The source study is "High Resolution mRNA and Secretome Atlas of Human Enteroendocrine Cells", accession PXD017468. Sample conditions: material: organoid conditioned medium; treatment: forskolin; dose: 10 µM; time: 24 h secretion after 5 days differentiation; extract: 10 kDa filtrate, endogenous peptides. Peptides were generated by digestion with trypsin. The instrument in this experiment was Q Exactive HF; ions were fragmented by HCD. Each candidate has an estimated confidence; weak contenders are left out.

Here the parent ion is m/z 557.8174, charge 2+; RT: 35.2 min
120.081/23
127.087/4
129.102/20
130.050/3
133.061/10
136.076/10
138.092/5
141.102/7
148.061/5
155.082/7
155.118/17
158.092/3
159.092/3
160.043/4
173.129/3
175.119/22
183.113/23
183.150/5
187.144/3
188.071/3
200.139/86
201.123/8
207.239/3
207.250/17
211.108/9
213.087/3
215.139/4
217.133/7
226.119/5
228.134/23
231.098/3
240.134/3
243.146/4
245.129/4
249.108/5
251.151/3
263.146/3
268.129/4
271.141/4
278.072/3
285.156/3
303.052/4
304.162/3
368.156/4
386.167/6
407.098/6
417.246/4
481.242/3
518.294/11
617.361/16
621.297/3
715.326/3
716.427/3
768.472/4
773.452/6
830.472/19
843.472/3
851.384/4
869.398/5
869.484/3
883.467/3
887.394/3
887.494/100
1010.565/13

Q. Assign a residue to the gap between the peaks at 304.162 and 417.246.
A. The gap comes to 113.084. The residue that fits is leucine or isoleucine (L/I), residue mass 113.084.

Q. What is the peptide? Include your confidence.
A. NLGGGVVTIER
ID confidence: 99%
Lower-ranked matches: none

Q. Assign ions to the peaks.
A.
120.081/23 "none"
127.087/4 "none"
129.102/20 "none"
130.050/3 "none"
133.061/10 "none"
136.076/10 "none"
138.092/5 "none"
141.102/7 "none"
148.061/5 "none"
155.082/7 "none"
155.118/17 "none"
158.092/3 "y1-NH3+"
159.092/3 "none"
160.043/4 "none"
173.129/3 "VT-CO internal"
175.119/22 "y1+"
183.113/23 "VT-H2O internal"
183.150/5 "none"
187.144/3 "TI-CO internal"
188.071/3 "none"
200.139/86 "a2+"
201.123/8 "VT internal"
207.239/3 "none"
207.250/17 "none"
211.108/9 "b2-NH3+"
213.087/3 "none"
215.139/4 "TI internal"
217.133/7 "none"
226.119/5 "none"
228.134/23 "b2+"
231.098/3 "none"
240.134/3 "none"
243.146/4 "none"
245.129/4 "none"
249.108/5 "none"
251.151/3 "none"
263.146/3 "none"
268.129/4 "b3-NH3+"
271.141/4 "GGGV internal"
278.072/3 "none"
285.156/3 "b3+"
303.052/4 "none"
304.162/3 "y2+"
368.156/4 "none"
386.167/6 "none"
407.098/6 "none"
417.246/4 "y3+"
481.242/3 "b6-NH3+"
518.294/11 "y4+"
617.361/16 "y5+"
621.297/3 "none"
715.326/3 "none"
716.427/3 "y6+"
768.472/4 "none"
773.452/6 "y7+"
830.472/19 "y8+"
843.472/3 "none"
851.384/4 "none"
869.398/5 "none"
869.484/3 "y9-H2O+"
883.467/3 "none"
887.394/3 "none"
887.494/100 "y9+"
1010.565/13 "none"

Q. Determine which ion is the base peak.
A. The ion at m/z 887.494 is y9+, corresponding to the last 9 residues (GGGVVTIER), charge 1+.